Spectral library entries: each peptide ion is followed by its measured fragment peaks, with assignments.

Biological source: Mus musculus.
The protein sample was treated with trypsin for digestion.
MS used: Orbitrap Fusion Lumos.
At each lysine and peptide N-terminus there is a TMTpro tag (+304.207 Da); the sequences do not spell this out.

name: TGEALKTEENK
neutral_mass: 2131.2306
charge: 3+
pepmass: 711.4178
mz: [110.0712, 138.0547, 175.1186, 230.1699, 233.1800, 305.2140, 321.2091, 388.2875, 406.2615, 418.2982, 431.2367, 451.3197, 516.3257, 519.3293, 552.3669, 565.3643, 592.3254, 663.3640, 665.8397, 694.4046, 740.3672, 776.4449, 784.9456, 823.4448, 841.9656, 924.4955, 1054.6300, 1186.5182, 1198.5298, 1208.7502, 1358.6660, 1422.6622, 1809.9750, 1810.9554, 1829.0383, 1900.0446, 1904.0763, 1955.0875, 1972.1002, 2115.2285]
i: [13, 12, 10, 48, 28, 38, 64, 17, 20, 8, 11, 29, 20, 7, 17, 11, 16, 18, 11, 12, 12, 10, 8, 7, 8, 19, 7, 7, 16, 7, 100, 19, 7, 12, 9, 7, 12, 9, 49, 7]
ann: [null, null, null, null, null, "tag ion", null, null, "b1", null, null, "y1", null, null, null, "y2", "b3", "b4", null, "y3", null, "b5", null, "y4", null, "y5", null, null, null, "b6", null, null, null, null, null, null, null, null, null, null]
ID confidence: confident

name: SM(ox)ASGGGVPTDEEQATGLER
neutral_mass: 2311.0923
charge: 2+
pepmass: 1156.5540
mz: [175.1184, 230.1695, 287.1338, 305.2140, 322.2398, 364.2507, 392.2457, 474.2663, 539.2802, 546.3201, 575.3148, 633.3519, 646.3506, 700.2780, 747.3932, 757.3867, 774.4083, 804.4153, 868.4127, 875.4891, 903.4769, 939.4875, 967.4809, 1014.4842, 1032.4918, 1092.6356, 1216.6062, 1327.6021, 1345.6194, 1501.7119, 1558.7316, 1615.7509, 1702.7802, 1773.8120, 1830.8396, 1856.8583, 2204.0703, 2230.0920, 2248.0967, 2294.0427]
i: [21, 10, 5, 12, 5, 12, 28, 13, 6, 9, 10, 7, 11, 5, 6, 6, 17, 26, 15, 19, 52, 7, 21, 6, 81, 9, 7, 5, 79, 6, 10, 18, 14, 12, 6, 6, 6, 7, 100, 12]
ann: ["y1", null, "y2-NH3", "tag ion", null, "a1", "b1", "y4", "b2", "b3-CH4SO", "y5", "b4-CH4SO", "y6", "internal PTDEEQ", "b6-CH4SO", "y7-NH3", "y7", "b7-CH4SO", "b7", null, "b8-CH4SO", "a8", "b8", "y9-H2O", "y9", null, "b11-CH4SO", "y12-H2O", "y12", "y14", "y15", "y16", "y17", "y18", null, "y19-CH4SO", null, null, null, null]
ID confidence: confident

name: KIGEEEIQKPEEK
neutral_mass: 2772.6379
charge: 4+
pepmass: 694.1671
mz: [110.0710, 156.0763, 175.1184, 230.1695, 269.1604, 274.1865, 305.2136, 366.2222, 369.2615, 388.2873, 404.2821, 418.2968, 422.7637, 451.3186, 603.3777, 662.3870, 682.3724, 685.3842, 731.4363, 737.5162, 806.4555, 844.5181, 871.5073, 927.5623, 991.5525, 1055.6105, 1119.6105, 1168.6936, 1238.7568, 1294.7477, 1305.7560, 1386.8215, 1407.8318, 1535.8912, 1806.9197, 1918.9626, 1968.1897, 2451.3730, 2595.4785, 2613.5044]
i: [13, 41, 10, 26, 11, 35, 15, 9, 10, 13, 9, 8, 19, 20, 9, 100, 11, 13, 41, 9, 95, 26, 31, 9, 10, 13, 14, 15, 17, 31, 10, 30, 22, 24, 18, 11, 51, 15, 10, 99]
ann: [null, null, null, null, null, null, "tag ion", null, "b1(2+)", null, null, null, null, "y1", null, null, null, null, null, "b1", "y4", null, null, null, null, null, null, null, "y5", "b6", null, null, "b7", "b8", null, null, "b9", null, null, null]
ID confidence: confident